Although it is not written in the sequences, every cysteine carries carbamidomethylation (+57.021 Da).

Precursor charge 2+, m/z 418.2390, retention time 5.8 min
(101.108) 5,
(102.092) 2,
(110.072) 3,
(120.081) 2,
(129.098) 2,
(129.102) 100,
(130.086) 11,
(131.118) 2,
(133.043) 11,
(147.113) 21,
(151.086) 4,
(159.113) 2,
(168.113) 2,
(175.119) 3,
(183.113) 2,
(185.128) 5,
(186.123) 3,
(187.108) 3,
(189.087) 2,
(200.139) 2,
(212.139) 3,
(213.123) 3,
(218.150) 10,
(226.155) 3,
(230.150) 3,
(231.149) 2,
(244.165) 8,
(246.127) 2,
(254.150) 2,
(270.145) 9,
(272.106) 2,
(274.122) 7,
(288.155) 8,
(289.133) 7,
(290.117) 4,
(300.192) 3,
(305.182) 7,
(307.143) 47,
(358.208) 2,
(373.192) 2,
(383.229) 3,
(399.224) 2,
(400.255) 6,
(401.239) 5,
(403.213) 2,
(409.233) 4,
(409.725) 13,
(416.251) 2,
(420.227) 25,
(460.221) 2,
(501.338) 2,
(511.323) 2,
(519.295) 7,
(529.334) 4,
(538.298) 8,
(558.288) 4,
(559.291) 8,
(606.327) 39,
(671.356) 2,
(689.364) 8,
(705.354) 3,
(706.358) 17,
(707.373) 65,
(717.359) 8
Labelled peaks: y1 147.11, y2 307.14, y3 420.23, y4 519.30, y5 606.33, y6 707.37, b2 230.15, b4 416.25, b5 529.33, b6 689.36, y1-H2O 129.10, y1-NH3 130.09, y2-H2O 289.13, y2-NH3 290.12, b2-H2O 212.14, b2-NH3 213.12, b4-NH3 399.22, b5-H2O 511.32, b6-H2O 671.36, a1 101.11, a5 501.34, p-H2O^2 409.23, p-NH3^2 409.73, internal SV-CO 159.11, internal SV 187.11, internal TS 189.09, internal LC-CO 246.13, internal TSV-H2O 270.15, internal LC 274.12, internal TSV 288.16, internal SVL 300.19, internal VLC 373.19, internal TSVL 401.24, internal SVLC 460.22, Imm-C(cam) 133.04
Likeliest peptide: KTSVLCK (confidence 0.99)
Chemical formula: C35H66N10O11S
Calculated monoisotopic mass: 834.4633 Da
Bonds covered: 6 of 6
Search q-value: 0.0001
Measured neutral mass: 834.463 Da
Residues the ladder does not order: none

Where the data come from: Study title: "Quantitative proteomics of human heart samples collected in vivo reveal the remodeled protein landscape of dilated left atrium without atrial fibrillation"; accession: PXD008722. The sample analysed here came from Homo sapiens. Experimental condition: material: right atrium biopsy; clinical group: mitral valve regurgitation; fraction: 10. The proteins underwent trypsin digestion. Fragment spectra were generated by HCD and measured on Q Exactive.